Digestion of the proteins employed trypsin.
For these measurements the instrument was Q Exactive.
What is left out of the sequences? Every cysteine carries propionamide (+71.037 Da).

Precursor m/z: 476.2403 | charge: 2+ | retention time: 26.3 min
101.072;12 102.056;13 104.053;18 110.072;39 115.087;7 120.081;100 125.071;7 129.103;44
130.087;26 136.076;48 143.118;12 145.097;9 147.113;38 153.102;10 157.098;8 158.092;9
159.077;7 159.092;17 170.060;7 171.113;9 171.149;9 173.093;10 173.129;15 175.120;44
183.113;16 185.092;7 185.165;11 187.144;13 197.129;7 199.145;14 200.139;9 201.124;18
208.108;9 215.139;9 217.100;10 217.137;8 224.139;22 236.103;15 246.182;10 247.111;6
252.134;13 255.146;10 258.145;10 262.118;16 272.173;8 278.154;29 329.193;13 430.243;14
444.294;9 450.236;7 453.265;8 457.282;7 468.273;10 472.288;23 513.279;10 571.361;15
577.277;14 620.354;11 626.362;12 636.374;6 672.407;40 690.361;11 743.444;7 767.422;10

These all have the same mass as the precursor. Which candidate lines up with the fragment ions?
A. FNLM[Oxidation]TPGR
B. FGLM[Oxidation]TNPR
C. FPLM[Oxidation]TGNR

Option A, FNLM[Oxidation]TPGR. b and y ions matched in the spectrum: 6 for A, 2 for B and 1 for C.

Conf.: 98%
Interpreted peaks:
104.053  M immonium
120.081  F immonium
158.092  y1-NH3+
175.120  y1+
262.118  b2+
329.193  y3+
430.243  y4+
513.279  y5-CH4SO+
577.277  y5+
626.362  y6-CH4SO+
690.361  y6+